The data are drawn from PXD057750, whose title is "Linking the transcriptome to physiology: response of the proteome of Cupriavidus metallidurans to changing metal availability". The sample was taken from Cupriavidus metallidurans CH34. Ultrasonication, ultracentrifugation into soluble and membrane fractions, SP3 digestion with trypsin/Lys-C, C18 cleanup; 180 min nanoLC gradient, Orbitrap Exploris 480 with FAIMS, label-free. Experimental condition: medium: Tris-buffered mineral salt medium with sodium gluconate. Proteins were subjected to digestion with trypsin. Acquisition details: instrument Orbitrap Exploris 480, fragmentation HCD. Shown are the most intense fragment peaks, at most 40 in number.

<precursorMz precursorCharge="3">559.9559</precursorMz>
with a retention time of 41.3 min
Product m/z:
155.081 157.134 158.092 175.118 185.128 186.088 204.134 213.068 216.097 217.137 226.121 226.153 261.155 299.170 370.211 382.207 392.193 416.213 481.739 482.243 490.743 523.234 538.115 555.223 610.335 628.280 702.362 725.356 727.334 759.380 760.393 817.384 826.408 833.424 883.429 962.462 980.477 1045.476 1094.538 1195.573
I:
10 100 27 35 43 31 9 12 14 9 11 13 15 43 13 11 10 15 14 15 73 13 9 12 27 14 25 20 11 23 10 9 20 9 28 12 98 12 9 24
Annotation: 175.118 (y(1)); 725.356 (y(5)); 826.408 (y(6)); 883.429 (y(7)); 980.477 (y(8)); 490.743 (y(8)²⁺); 1094.538 (y(9)); 1195.573 (y(10)); 185.128 (b(2)); 299.170 (b(3)); 370.211 (b(4)); 158.092 (y(1)-NH3); 962.462 (y(8)-H2O); 481.739 (y(8)-H2O²⁺); 157.134 (a(2)); 155.081 (int PG); 186.088 (int NA); 216.097 (int TN); 482.243 (y(8)-H2O²⁺+i)
Peptide call: ALNAITNPGTNSYK[+58.0055]R
P(correct): 0.70